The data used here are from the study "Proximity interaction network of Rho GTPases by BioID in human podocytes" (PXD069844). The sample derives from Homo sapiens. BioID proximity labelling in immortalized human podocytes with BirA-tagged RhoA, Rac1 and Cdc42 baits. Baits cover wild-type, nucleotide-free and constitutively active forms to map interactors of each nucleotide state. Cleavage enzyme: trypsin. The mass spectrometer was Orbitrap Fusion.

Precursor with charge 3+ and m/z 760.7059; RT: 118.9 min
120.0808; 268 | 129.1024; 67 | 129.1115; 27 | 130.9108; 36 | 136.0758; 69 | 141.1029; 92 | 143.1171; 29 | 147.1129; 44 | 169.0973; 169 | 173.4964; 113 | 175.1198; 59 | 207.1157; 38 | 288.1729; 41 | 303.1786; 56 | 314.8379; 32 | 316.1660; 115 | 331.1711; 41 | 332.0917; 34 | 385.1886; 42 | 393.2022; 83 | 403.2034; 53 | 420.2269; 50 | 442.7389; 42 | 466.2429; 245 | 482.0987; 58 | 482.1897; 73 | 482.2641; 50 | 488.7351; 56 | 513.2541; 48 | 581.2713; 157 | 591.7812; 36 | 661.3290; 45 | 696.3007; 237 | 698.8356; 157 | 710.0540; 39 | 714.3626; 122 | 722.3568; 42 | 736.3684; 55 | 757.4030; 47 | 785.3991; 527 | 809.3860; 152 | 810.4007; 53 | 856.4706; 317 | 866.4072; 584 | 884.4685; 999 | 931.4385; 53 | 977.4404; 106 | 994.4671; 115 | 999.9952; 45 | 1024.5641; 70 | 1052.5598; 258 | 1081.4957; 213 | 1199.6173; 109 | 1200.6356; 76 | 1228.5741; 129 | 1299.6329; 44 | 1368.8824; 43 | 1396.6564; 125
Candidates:
1. [Gln->pyro-Glu]-QRPYSVAVPAFSQGLDDYGAR, probability 0.99
Elemental formula: C102H150N28O32; Monoisotopic mass: 2279.0971 Da; Bond coverage: 13 of 20; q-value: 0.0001; Taxon: Homo sapiens; Neutral mass: 2279.096 Da; Order not shown by the fragments: Q1-V6, P9-A10, G19-A20
Explained peaks:
mz,ion
120.0808,immonium F
136.0758,immonium Y
141.1029,int. PA-CO
169.0973,int. PA
175.1198,y1
303.1786,y3
316.1660,int. PAF
393.2022,b7^2
403.2034,int. PAFS
442.7389,b8^2
466.2429,y4
482.2641,b9-H2O^2
488.7351,y9-H2O^2
581.2713,y5
696.3007,y6
698.8356,y13^2
714.3626,b6
736.3684,b14^2
757.4030,a7
785.3991,b7
809.3860,y7
856.4706,a8
866.4072,y8
884.4685,b8
977.4404,y9-NH3
994.4671,y9
1024.5641,a10
1052.5598,b10
1081.4957,y10
1199.6173,b11
1228.5741,y11
1396.6564,y13